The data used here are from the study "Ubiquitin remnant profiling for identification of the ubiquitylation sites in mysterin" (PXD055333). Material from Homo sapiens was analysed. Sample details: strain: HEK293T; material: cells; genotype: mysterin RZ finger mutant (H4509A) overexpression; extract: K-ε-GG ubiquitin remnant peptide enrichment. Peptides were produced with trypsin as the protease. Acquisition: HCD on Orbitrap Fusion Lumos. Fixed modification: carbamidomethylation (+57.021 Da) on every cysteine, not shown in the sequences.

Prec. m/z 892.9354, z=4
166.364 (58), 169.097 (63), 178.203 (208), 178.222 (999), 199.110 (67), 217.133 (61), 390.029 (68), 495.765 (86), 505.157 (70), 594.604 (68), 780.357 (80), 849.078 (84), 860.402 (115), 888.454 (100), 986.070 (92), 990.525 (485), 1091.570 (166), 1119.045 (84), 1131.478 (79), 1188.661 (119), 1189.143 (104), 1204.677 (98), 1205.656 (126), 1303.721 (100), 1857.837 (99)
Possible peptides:
1. FPAEDEFPDLSAHNNHMAK(+114.04)VLTPELYAELR [60%]
Interpreted peaks: a2 = 217.133 | y8²⁺ = 495.765 | b22³⁺ = 860.402 | y8 = 990.525 | y9 = 1091.570 | y11 = 1303.721